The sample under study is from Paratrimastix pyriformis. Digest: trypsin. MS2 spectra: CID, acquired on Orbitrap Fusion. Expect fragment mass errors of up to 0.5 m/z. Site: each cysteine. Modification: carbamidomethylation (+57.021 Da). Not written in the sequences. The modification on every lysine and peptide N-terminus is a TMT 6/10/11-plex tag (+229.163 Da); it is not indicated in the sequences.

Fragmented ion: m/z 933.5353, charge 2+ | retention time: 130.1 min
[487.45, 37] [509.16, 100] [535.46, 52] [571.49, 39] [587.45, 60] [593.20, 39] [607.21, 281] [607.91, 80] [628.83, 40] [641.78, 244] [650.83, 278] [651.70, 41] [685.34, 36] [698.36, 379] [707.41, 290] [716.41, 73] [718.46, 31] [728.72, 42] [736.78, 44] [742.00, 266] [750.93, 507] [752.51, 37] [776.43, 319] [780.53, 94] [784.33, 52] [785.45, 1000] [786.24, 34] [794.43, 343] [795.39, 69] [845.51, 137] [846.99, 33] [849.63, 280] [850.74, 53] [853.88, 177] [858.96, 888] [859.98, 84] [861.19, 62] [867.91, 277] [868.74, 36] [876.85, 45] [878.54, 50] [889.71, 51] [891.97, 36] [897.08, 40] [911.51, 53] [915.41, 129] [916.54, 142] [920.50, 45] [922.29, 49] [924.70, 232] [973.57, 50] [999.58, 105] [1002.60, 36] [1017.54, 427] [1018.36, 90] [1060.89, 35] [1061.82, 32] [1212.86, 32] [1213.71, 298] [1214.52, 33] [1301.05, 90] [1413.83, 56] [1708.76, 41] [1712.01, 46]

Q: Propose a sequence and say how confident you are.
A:
1. KEEATPVSLSSFL | 99%

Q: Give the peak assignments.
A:
m/z 587.45: b1
m/z 650.83: b8^2
m/z 698.36: b2-H2O
m/z 707.41: b9^2
m/z 716.41: b2
m/z 742.00: b10-H2O^2
m/z 750.93: b10^2
m/z 752.51: y7
m/z 785.45: b11-H2O^2
m/z 794.43: b11^2
m/z 845.51: b3
m/z 849.63: y8
m/z 850.74: y8+i
m/z 858.96: b12-H2O^2
m/z 867.91: b12^2
m/z 916.54: b4
m/z 924.70: prec-H2O^2
m/z 999.58: b5-H2O
m/z 1017.54: b5
m/z 1018.36: b5+i
m/z 1213.71: b7
m/z 1214.52: b7+i
m/z 1413.83: b9